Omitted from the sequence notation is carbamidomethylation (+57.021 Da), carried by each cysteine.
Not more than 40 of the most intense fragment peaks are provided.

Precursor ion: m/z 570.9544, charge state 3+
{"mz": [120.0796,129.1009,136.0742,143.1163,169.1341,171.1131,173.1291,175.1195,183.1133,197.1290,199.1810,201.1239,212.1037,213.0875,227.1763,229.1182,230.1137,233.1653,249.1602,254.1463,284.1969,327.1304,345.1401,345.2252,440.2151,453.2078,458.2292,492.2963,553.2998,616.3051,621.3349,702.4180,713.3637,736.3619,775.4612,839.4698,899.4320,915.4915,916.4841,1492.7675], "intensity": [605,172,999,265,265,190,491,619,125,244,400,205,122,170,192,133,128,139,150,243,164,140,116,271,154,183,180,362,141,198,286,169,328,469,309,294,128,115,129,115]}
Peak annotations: 120.0796 (immonium F), 136.0742 (immonium Y), 171.1131 (int AV), 175.1195 (y1), 233.1653 (a2), 345.2252 (y3), 453.2078 (int VHTD), 492.2963 (y4), 621.3349 (y5), 713.3637 (b6), 736.3619 (y6), 899.4320 (y7)
Proposed sequence: FIVHTDVYDEFAVR
Match confidence: 99%
Mods: none
Elemental formula: C80H115N19O23
Calculated mass: 1709.8413 Da
Precursor mass error: +0.0 ppm
Matched intensity: 45%
Protein match: Succinate-semialdehyde dehydrogenase (NADP(+)) 1 (gabD1, A0ABY3YVQ3)
Protein positions: 274-287
Measured neutral mass: 1709.841 Da
Order not fixed by the main ion series: F1-D6, A12-V13

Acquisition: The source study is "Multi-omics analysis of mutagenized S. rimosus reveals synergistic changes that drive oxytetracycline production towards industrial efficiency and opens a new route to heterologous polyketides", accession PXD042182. The analysed material came from Streptomyces rimosus subsp. rimosus. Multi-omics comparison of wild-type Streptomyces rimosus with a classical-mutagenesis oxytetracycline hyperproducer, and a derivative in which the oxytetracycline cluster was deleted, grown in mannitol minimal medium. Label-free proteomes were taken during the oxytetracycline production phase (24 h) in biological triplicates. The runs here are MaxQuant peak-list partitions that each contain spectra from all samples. Proteolysis was carried out with trypsin. Acquisition was done on Q Exactive HF. The software merged each recognised isotope cluster into one peak at charge 1.